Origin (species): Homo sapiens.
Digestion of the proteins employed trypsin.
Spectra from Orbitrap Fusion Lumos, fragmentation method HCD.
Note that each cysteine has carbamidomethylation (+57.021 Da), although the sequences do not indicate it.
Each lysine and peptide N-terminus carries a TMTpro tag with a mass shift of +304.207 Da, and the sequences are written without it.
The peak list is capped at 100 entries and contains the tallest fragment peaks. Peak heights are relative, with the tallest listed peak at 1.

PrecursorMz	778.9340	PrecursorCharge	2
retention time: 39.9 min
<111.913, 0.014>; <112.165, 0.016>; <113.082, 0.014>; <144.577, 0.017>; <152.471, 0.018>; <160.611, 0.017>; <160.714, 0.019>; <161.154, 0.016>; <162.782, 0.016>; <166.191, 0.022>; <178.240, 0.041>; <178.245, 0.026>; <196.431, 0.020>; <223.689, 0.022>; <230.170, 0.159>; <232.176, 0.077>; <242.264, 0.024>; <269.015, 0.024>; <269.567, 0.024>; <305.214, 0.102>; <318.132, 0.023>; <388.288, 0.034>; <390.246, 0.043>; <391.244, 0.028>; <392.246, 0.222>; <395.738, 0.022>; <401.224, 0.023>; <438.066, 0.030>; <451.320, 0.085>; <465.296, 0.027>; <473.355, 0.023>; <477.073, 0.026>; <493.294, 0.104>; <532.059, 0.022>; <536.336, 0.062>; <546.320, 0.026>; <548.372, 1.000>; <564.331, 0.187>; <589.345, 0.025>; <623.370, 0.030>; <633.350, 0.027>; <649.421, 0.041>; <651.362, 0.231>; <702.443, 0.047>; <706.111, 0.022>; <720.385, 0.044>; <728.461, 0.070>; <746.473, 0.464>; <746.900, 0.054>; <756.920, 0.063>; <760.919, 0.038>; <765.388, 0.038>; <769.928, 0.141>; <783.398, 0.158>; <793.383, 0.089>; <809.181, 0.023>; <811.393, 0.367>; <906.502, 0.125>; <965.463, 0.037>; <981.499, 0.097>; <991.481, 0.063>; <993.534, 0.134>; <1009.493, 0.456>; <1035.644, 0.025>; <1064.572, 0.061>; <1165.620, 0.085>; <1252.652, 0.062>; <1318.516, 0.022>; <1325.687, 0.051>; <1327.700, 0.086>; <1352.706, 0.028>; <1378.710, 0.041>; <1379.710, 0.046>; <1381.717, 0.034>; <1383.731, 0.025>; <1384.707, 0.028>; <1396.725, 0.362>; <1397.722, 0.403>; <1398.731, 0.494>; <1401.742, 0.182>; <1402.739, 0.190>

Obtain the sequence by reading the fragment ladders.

With m/z 778.9340 and charge 2+, the precursor has a neutral mass of 1555.853 Da.

Beginning at water plus a proton (19.018), read the y ions from the C-terminus:
y1 451.320: +432.302 = K(+304.21)
y2 548.372: +97.052 = P
y3 649.421: +101.049 = T
y4 746.473: +97.052 = P
y5 906.502: +160.029 = C(+57.02)
y6 993.534: +87.032 = S
y7 1064.572: +71.038 = A
y8 1165.620: +101.048 = T
From the last y ion to the intact peptide (MH+): 391.24 = S with the terminal +304.21

b series from the N-terminal end, starting value H+ (1.007):
b1 392.246: +391.239 = S with the terminal +304.21
b2 493.294: +101.048 = T
b3 564.331: +71.037 = A
b4 651.362: +87.031 = S
b5 811.393: +160.031 = C(+57.02)
b7 1009.493: +198.100 = a gap that may be P + T (this step gives no order)
MH+ - H2O - last b ion: 529.36 = a gap that may be K(+304.21) + P (this step gives no order)

The peptide STASCPTPK is the match, with a theoretical mass of 1555.853 Da.

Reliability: 0.99
Peak assignments:
  548.372 y2+
  746.473 y4+
  1009.493 b7+
  811.393 b5+
  651.362 b4+
  392.246 b1+
  564.331 b3+
  783.398 a5+
  769.928 precursor-H2O++
  993.534 y6+
  906.502 y5+
  493.294 b2+
  305.214 whole tag
  981.499 a7+
  793.383 b5-H2O+
  1165.620 y8+
  451.320 y1+
  728.461 y4-H2O+
  991.481 b7-H2O+
  536.336 a3+
  1064.572 y7+
  649.421 y3+
  623.370 a4+
  465.296 a2+
  633.350 b4-H2O+
  546.320 b3-H2O+